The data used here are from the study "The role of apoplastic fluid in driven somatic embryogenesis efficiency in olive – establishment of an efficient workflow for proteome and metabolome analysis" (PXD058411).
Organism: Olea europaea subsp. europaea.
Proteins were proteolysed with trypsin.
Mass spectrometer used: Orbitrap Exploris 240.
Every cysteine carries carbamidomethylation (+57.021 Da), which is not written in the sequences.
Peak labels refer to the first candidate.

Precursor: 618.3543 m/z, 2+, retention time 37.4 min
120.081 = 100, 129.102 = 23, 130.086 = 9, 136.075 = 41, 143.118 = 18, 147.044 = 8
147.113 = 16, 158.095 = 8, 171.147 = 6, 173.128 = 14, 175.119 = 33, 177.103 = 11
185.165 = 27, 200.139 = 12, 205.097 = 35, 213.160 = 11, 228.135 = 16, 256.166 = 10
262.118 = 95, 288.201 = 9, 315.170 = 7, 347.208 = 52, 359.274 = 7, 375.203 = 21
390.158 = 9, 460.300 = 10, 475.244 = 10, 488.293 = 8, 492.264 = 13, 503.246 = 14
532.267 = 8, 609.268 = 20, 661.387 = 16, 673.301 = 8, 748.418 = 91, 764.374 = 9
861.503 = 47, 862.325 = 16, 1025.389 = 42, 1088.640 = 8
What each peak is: y(1) +K at 147.113; y(6) at 661.387; y(7) +S at 748.418; y(8) +I at 861.503; y(11) +GGL at 1088.640; b(2) +FG at 205.097; b(3) +G at 262.118; b(4) +L at 375.203; b(5) +I at 488.293; y(1)-H2O at 129.102; y(1)-NH3 at 130.086; a(2) at 177.103; a(4) at 347.208; internal IV-CO at 185.165; internal NI-CO at 200.139; internal IV at 213.160; internal NI at 228.135; imm F at 120.081
Call: FGGLISTSNIVK (firm)
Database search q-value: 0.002; Observed mass: 1234.694 Da; Order taken from the database: T7-V11